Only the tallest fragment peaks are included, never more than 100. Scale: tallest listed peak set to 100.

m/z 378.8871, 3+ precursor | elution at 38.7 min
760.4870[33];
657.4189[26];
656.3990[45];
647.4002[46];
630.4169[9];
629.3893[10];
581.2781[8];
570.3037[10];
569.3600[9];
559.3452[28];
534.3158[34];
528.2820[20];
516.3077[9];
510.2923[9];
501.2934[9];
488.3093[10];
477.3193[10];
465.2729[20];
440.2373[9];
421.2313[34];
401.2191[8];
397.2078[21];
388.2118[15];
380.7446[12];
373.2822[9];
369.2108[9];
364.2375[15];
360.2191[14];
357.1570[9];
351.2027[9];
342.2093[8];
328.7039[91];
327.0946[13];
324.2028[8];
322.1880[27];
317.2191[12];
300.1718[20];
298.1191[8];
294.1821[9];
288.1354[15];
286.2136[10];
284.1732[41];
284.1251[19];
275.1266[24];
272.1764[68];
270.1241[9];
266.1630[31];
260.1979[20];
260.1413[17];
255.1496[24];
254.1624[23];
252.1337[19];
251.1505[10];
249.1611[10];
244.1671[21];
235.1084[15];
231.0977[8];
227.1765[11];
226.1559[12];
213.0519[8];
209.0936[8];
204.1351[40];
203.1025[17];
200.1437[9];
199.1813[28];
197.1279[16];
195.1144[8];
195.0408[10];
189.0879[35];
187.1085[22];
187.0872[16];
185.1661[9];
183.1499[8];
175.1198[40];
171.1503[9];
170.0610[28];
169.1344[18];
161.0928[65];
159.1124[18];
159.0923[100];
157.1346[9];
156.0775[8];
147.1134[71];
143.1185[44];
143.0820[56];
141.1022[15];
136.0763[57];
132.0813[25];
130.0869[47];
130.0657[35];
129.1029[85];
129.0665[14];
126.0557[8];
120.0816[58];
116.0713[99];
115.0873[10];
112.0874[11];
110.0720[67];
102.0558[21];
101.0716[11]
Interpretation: STWLILHHK
Match confidence: high
Alternative assignments: none
Mass error: +4.3 ppm
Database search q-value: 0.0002
Source protein: Cytochrome b5 (CYB5A, P00167)
Location: 25-33
Protein's organism: Homo sapiens
Observed mass: 1133.639 Da
Fragment ions:
- immonium W, 159.09
- y1-18, 129.10
- y1, 147.11
- immonium H, 110.07
- a2, 161.09
- y1-17, 130.09
- y5, 647.40
- y2, 284.17
- b2, 189.09
- y3, 421.23
- y4, 534.32
- y6, 760.49
- y2-18, 266.16
- y7-17^2+, 465.27
- internal ILH, 364.24
- internal LHH, 388.21
- y6^2+, 380.74
- internal LILH, 477.32
- internal ILHH, 501.29
- y4-18, 516.31
- b3-18, 357.16
- y5^2+, 324.20
- internal TWL, 401.22

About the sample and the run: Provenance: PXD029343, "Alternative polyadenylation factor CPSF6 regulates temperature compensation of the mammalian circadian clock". The biological material was derived from Homo sapiens. The protease used was trypsin. Peptides were fragmented with HCD and the spectra were recorded on Q Exactive HF.